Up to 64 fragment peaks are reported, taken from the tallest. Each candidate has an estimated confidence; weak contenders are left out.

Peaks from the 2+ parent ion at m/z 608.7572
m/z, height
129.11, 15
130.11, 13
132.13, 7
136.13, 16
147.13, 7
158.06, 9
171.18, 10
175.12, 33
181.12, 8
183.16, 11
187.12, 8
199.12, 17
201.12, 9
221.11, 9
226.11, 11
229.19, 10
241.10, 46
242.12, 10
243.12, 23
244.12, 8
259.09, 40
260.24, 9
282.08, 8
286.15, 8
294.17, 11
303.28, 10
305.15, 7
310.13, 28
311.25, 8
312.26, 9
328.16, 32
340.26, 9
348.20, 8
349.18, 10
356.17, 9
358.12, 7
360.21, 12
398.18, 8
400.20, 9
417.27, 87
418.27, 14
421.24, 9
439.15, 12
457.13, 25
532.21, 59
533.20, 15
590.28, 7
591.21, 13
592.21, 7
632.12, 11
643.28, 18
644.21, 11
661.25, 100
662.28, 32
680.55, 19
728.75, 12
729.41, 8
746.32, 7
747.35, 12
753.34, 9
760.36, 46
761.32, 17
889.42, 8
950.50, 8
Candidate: (-17.03)-QSEEVEDGGGAR (confidence 99%)
Modified residues: ammonia loss on the N-terminus
Elemental formula: C47H73N15O23
Backbone bonds with an ion: 9 of 11
From protein: Long-chain-fatty-acid--CoA ligase 6 (Acsl6, Q91WC3)
Protein positions: 60-71
Organism: Mus musculus
Measured neutral mass: 1215.500 Da
Order taken from the database: Q1-S2, G10-A11
Ions assigned: 158.06 (y_1-17); 171.18 (a_2); 175.12 (y_1); 181.12 (b_2-18); 199.12 (b_2); 286.15 (y_3-17); 303.28 (y_3); 310.13 (b_3-18); 328.16 (b_3); 360.21 (y_4); 400.20 (y_5-17); 417.27 (y_5); 418.27 (y_5 isotope); 439.15 (b_4-18); 457.13 (b_4); 532.21 (y_6); 533.20 (y_6 isotope); 643.28 (y_7-18); 661.25 (y_7); 662.28 (y_7 isotope); 760.36 (y_8); 761.32 (y_8 isotope); 889.42 (y_9)

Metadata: Sample organism: Mus musculus. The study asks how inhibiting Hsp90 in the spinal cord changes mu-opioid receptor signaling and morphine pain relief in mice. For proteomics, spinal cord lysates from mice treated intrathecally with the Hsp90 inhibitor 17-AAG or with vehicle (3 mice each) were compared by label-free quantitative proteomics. Spinal cord lysates (100 µg) separated by 10% SDS-PAGE, Coomassie stained, each lane cut into six slices, in-gel trypsin digestion, C18 desalting; LC-MS/MS on Orbitrap Fusion Lumos. Sample details: material: spinal cord lysate; extract: SDS-PAGE gel slice, in-gel trypsin digest. The data come from Orbitrap Fusion Lumos. Low-resolution MS/MS; allow 0.5 m/z on fragment masses.